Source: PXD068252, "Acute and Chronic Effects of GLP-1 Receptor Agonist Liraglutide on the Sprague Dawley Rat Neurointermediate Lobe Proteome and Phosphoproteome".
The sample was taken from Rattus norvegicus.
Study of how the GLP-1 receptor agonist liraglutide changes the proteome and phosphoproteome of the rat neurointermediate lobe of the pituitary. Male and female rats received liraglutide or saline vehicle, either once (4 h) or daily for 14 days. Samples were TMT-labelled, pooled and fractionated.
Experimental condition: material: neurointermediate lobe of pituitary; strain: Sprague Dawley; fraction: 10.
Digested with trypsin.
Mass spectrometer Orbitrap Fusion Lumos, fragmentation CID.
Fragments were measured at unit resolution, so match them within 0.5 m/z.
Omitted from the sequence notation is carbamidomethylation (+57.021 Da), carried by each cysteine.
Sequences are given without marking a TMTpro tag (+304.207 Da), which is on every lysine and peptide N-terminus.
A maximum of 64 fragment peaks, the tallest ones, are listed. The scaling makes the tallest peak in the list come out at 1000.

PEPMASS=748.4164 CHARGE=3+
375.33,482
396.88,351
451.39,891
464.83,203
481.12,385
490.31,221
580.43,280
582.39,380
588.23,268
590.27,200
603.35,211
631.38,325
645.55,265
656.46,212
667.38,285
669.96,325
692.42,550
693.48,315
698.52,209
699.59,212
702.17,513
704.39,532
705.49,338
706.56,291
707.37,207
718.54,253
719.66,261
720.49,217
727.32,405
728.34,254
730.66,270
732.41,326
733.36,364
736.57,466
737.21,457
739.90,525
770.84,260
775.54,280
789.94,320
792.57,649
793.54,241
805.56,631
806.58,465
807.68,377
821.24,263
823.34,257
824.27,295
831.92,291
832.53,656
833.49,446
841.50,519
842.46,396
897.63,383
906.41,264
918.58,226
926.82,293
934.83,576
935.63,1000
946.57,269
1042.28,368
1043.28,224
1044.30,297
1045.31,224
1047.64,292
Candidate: SAGTALLEQNLHTLDSLR
Confidence: secure, 99%
Elemental formula: C90[13C]7H164N26[15N]2O32 | Monoisotopic mass: 2242.2242 Da | Share of listed intensity explained: 22% | Bond coverage: 10 of 17 | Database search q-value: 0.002 | Taxon: Rattus norvegicus | Measured neutral mass: 2242.227 Da | Specificity: one end was not made by the enzyme | Order not fixed by the main ion series: S1-A5, Q9-N10, S16-R18
What each peak is: 375.33 (y3); 490.31 (y4); 603.35 (y5); 645.55 (b10^2); 692.42 (b5); 693.48 (b5 M+1); 702.17 (b11^2); 704.39 (y6); 805.56 (b6); 821.24 (b13^2); 841.50 (y7); 918.58 (b7); 1047.64 (b8)